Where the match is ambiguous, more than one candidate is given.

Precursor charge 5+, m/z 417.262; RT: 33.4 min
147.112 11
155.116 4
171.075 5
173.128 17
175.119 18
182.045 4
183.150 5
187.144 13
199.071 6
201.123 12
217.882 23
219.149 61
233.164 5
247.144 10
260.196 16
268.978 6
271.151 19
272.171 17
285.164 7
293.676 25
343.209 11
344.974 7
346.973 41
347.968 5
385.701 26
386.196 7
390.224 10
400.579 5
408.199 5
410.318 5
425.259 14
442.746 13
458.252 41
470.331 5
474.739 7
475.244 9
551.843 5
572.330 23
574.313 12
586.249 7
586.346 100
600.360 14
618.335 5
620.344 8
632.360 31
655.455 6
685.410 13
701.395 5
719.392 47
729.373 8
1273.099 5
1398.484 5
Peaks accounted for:
- 147.11: y1
- 187.14: y3²⁺
- 260.20: y2
- 400.58: y11³⁺
- 470.33: y4
- 551.84: y10²⁺
- 600.36: y11²⁺
- 655.46: y6
Matches:
* LKETLAKVPPNHVGKPLLK | high, 90%
Modified residues: none | Formula: C97H168N26O24 | Share of listed intensity explained: 9% | Cleavages seen: 7 of 18 | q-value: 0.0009 | Protein: Protein FAM98A (Fam98a, Q3TJZ6) | Protein positions: 175-193 | Species: Mus musculus | Precursor neutral mass: 2081.274 Da

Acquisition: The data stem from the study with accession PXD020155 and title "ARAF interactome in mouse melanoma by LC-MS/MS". organism=Mus musculus. Recorded for this sample: strain: NRAS-mutated mouse melanoma cells; material: cultured melanoma cells; medium: HAM F-12 with 10% fetal bovine serum; extract: anti-ARAF immunoprecipitation, on-bead tryptic digest. Cleaved with trypsin. Instrument: Q Exactive HF-X; fragmentation: HCD.